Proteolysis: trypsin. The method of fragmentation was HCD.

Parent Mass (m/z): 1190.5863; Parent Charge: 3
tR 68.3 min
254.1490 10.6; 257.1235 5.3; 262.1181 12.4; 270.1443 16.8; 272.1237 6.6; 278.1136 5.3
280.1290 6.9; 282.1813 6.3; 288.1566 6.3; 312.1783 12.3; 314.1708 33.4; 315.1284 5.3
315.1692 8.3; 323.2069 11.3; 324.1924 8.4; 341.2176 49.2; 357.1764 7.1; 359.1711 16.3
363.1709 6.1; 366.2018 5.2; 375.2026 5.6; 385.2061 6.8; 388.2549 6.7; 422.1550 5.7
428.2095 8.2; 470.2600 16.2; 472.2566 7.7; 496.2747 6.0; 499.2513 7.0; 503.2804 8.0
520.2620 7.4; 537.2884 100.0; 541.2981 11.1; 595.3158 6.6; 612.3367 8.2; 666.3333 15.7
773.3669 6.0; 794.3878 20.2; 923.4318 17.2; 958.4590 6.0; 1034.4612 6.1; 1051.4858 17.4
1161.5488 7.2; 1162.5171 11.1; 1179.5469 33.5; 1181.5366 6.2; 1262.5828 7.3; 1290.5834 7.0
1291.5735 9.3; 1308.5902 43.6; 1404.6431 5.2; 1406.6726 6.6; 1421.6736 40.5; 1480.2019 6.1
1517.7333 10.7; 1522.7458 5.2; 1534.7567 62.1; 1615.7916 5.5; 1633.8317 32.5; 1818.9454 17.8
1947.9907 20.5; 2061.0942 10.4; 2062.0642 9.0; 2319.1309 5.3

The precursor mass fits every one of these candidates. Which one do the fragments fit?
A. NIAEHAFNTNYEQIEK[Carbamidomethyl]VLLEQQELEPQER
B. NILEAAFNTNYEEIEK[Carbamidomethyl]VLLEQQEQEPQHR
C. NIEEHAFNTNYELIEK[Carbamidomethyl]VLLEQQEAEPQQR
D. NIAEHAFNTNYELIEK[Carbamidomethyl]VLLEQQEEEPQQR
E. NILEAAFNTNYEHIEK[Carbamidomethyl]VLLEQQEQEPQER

Option B.

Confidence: 85%
Ion assignments: 312.18: y2, 537.29: y4, 666.33: y5, 794.39: y6, 923.43: y7, 1051.49: y8, 1179.55: y9, 1308.59: y10, 1421.67: y11, 1534.76: y12, 1633.83: y13, 1818.95: y14, 1947.99: y15, 2319.13: y18, 341.22: b3, 470.26: b4, 541.30: b5, 612.34: b6, 520.26: y4-NH3, 1034.46: y8-NH3, 1161.55: y9-H2O, 1162.52: y9-NH3, 1290.58: y10-H2O, 1291.57: y10-NH3, 1404.64: y11-NH3, 1517.73: y12-NH3, 323.21: b3-H2O, 324.19: b3-NH3, 257.12: internal-QQ, 262.12: internal-FN, 272.12: internal-EAA, 278.11: internal-NY, 314.17: internal-LEA, 385.21: internal-LEAA, 422.16: internal-YEE, 499.25: internal-LEQQ